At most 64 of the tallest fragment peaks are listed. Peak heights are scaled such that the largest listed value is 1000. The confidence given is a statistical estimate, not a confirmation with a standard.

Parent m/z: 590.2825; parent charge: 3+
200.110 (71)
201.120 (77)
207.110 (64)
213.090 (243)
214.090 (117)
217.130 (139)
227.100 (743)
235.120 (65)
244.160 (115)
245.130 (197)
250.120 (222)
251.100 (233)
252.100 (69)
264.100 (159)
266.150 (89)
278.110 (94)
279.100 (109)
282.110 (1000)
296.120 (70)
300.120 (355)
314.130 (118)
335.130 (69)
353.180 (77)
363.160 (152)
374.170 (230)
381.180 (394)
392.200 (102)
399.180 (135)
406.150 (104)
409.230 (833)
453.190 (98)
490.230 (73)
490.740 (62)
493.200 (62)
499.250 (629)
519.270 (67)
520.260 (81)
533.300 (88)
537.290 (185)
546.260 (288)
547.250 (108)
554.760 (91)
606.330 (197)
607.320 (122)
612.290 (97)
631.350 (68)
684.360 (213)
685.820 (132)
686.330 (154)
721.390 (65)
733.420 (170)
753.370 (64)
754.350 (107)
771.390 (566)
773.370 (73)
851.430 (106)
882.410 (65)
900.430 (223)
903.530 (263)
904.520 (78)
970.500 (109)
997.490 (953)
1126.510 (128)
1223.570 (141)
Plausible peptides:
1) DPSVFPEPESFQPHR | very high
Elemental formula: C80H113N21O25 | Calculated mass: 1767.8216 Da | Share of listed intensity explained: 61% | Bonds covered: 11 of 14 | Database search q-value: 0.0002 | Order not shown by the fragments: D1-P2, P13-R15
Peak assignments: {"y3": 409.23, "y4": 537.29, "y5": 684.36, "y6": 771.39, "y7": 900.43, "y8": 997.49, "y8^2": 499.25, "y9": 1126.51, "y10": 1223.57, "y10^2": 612.29, "y11^2": 685.82, "b2": 213.09, "b3": 300.12, "b4": 399.18, "b5": 546.26, "y3-NH3": 392.20, "y4-NH3": 520.26, "y6-H2O": 753.37, "y7-H2O": 882.41, "y8-NH3^2": 490.74, "y9-H2O^2": 554.76, "b3-H2O": 282.11, "b4-H2O": 381.18, "b7-H2O": 754.35, "internal PH": 235.12, "internal FP": 245.13, "internal FPE": 374.17}

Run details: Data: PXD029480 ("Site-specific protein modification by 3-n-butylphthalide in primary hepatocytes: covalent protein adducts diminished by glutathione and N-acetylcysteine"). The specimen is from Rattus norvegicus. Peptides were produced with trypsin as the protease. Instrument of acquisition: Q Exactive HF-X.